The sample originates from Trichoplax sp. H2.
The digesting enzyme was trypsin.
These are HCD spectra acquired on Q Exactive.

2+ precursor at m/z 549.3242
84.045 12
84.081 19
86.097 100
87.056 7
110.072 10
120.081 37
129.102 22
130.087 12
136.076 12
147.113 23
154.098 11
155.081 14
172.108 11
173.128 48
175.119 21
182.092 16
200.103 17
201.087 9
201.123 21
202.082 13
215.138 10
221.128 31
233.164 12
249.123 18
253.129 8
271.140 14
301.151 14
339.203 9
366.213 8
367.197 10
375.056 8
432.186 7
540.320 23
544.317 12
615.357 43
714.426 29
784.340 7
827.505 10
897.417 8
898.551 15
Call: QAALVALQQR
How sure: secure
PTMs: none
Intensity explained: 48%
Bonds covered: 6 of 9
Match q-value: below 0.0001
Protein match: Pericentriolar material 1 protein C-terminal domain-containing protein (TRIADDRAFT_62202, B3SD46)
Protein positions: 273-282
Neutral mass: 1096.634 Da
Explained peaks: immonium Q-NH3 = 84.045, immonium L/I = 86.097, a2 = 172.108, y1 = 175.119, b2-H2O = 182.092, b2 = 200.103, b3-H2O = 253.129, b3 = 271.140, b4-H2O = 366.213, b4-NH3 = 367.197, precursor-H2O²⁺ = 540.320, y4 = 544.317, y5 = 615.357, y6 = 714.426, y7 = 827.505, y8 = 898.551